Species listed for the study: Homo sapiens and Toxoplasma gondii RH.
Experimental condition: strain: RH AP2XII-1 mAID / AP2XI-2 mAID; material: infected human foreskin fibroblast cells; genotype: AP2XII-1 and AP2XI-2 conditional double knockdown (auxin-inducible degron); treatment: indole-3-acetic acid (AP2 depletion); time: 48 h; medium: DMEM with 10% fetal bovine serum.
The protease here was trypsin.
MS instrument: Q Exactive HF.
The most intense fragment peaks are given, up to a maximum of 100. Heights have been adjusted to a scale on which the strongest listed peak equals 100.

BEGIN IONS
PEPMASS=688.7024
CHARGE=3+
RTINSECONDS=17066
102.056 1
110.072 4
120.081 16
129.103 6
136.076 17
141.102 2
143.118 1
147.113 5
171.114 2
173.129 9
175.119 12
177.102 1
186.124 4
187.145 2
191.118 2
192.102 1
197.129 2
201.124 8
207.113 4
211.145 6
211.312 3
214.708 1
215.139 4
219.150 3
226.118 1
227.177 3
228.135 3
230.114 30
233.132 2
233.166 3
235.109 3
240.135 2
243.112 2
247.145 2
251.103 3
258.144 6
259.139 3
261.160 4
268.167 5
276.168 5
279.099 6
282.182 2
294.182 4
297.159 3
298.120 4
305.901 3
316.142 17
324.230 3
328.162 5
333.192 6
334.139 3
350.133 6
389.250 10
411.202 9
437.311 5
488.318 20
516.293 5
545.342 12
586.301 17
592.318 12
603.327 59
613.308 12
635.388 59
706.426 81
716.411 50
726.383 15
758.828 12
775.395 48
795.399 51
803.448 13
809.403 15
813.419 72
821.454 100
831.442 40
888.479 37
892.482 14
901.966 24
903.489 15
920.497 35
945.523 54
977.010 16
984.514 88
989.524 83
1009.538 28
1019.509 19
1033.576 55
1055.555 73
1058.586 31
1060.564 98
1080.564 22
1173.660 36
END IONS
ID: LPLLC(cam)ESPVAYDAFVLTR
Confidence: 99%
Modifications: carbamidomethylation on C5
Molecular formula: C95H150N22O27S
Theoretical neutral mass: 2063.0761 Da
Precursor mass error: +4.5 ppm
Explained intensity: 44%
Neutral mass: 2063.085 Da
Residues the ladder does not order: L1-P2, C5-E6, P8-V9
Annotation: 175.119 y1, 276.168 y2, 389.250 y3, 488.318 y4, 635.388 y5, 706.426 y6, 821.454 y7, 984.514 y8, 1055.555 y9, 211.145 b2, 324.230 b3, 437.311 b4, 726.383 b6, 813.419 b7, 1009.538 b9, 1080.564 b10, 259.139 y2-NH3, 186.124 y3-H2O^2, 803.448 y7-H2O, 795.399 b7-H2O, 143.118 int(VA-CO), 171.114 int(VA), 187.145 int(LT-CO), 197.129 int(PV), 207.113 int(AY-CO), 215.139 int(LT), 219.150 int(FV-CO), 227.177 int(LL), 235.109 int(AY), 247.145 int(FV), 251.103 int(YD-CO), 268.167 int(PVA), 279.099 int(YD), 334.139 int(DAF), 350.133 int(AYD), 102.056 imm. E, 120.081 imm. F, 136.076 imm. Y